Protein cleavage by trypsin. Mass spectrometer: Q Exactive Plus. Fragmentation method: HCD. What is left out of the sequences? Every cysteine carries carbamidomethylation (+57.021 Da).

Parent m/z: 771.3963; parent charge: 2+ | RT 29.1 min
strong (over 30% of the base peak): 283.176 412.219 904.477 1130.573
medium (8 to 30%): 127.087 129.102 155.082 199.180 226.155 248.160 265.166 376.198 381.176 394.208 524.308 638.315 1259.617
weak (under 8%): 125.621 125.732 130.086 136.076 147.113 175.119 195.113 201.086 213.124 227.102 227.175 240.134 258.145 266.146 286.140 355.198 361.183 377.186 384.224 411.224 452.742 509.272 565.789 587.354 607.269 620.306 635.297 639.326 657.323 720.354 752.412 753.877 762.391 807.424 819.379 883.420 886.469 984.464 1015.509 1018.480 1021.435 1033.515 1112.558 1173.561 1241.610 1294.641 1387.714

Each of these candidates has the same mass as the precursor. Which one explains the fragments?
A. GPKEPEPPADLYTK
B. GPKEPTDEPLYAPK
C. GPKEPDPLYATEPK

GPKEPEPPADLYTK, labeled A. b and y ions matched to peaks: 19 for A, 10 for B and 12 for C.

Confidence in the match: 99%
Ion assignments: a2 (127.087) | y1-H2O (129.102) | y1-NH3 (130.086) | immonium Y (136.076) | y1 (147.113) | b2 (155.082) | int PP (195.113) | int PK (226.155) | int EP (227.102) | int KE-H2O (240.134) | y2 (248.160) | int KE (258.145) | b3-H2O (265.166) | b3 (283.176) | int PKE (355.198) | int PPAD (381.176) | a4 (384.224) | b4-H2O (394.208) | y3 (411.224) | b4 (412.219) | y8²⁺ (452.742) | b5 (509.272) | y4 (524.308) | y10²⁺ (565.789) | int PEPPAD (607.269) | b6-H2O (620.306) | b6 (638.315) | int PPADLY (657.323) | precursor-H2O²⁺ (762.391) | y7 (807.424) | y8-H2O (886.469) | y8 (904.477) | y9-H2O (1015.509) | b10 (1018.480) | y9 (1033.515) | y10-H2O (1112.558) | y10 (1130.573) | y11-H2O (1241.610) | y11 (1259.617) | b12 (1294.641) | y12 (1387.714)